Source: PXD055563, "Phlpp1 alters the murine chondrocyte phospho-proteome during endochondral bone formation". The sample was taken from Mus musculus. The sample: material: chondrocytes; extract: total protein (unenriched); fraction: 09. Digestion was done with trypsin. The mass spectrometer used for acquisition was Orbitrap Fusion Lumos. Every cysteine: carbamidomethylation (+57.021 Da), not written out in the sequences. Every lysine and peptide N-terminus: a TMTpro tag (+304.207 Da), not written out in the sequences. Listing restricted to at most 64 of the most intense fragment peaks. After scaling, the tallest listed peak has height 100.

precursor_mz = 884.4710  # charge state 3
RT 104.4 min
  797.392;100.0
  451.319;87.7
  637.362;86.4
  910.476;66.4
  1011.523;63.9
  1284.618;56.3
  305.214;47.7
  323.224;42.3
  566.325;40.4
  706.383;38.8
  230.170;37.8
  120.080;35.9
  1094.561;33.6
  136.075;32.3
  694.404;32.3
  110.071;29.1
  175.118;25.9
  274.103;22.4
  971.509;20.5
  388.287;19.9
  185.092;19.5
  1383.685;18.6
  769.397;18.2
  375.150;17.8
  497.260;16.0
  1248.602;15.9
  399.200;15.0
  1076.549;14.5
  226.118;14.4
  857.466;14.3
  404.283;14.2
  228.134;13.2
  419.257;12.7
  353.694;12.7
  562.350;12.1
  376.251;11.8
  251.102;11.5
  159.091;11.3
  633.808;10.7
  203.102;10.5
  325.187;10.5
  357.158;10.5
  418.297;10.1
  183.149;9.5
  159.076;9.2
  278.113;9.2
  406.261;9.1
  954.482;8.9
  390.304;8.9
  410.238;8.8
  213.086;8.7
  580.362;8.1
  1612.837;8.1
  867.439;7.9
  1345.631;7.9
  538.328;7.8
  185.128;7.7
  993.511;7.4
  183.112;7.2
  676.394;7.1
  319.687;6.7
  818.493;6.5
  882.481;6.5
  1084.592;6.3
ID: NFACLTTGDVIAINYNEK
Estimated probability: 0.99
Precursor mass error: -0.4 ppm
Intensity explained: 67%
Cleavages seen: 14 of 17
Source protein: Ubiquitin recognition factor in ER-associated degradation protein 1 (Ufd1, P70362)
Observed mass: 2650.391 Da
Residues whose order the peaks leave open: T7-D9, I11-A12
Interpreted peaks:
120.08: imm F
136.08: imm Y
159.08: int TG
185.09: int TT-H2O
185.13: int IA
203.10: int TT
228.13: int IN
274.10: int TGD
278.11: int NY
305.21: cleaved tag
375.15: int TTGD
419.26: b1
451.32: y1
538.33: a2
562.35: y2-H2O
566.33: b2
580.36: y2
637.36: b3
676.39: y3-H2O
694.40: y3
769.40: a4
797.39: b4
857.47: y4
882.48: a5
910.48: b5
954.48: y5-NH3
971.51: y5
993.51: b6-H2O
1011.52: b6
1084.59: y6
1094.56: b7-H2O
1284.62: b9
1383.69: b10